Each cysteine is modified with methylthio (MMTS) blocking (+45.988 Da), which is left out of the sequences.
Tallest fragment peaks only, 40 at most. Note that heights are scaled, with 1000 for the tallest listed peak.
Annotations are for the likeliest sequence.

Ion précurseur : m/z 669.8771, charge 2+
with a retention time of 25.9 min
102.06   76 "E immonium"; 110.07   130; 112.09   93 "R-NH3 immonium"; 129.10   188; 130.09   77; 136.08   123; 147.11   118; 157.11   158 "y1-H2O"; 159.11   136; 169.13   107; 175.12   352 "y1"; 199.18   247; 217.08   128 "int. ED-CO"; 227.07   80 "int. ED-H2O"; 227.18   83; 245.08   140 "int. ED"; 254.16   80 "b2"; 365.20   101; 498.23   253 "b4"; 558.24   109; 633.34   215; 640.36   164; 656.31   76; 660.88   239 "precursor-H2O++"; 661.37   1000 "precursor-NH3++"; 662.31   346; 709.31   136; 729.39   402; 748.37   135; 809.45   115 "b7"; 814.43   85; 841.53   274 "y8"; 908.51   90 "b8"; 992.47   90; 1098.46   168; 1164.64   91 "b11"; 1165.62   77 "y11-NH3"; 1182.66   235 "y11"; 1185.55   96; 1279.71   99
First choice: RPEDVVIVAANR (99%)
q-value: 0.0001
Species: Saccharomyces cerevisiae
Precursor neutral mass: 1337.740 Da

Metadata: Origin (species): Saccharomyces cerevisiae. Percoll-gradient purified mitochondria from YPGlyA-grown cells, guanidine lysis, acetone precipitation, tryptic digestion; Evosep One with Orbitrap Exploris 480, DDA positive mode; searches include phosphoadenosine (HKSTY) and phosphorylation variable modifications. Sample conditions: material: mitochondria; method: Orbitrap Exploris 480, DDA positive mode. Protease for the digest: trypsin.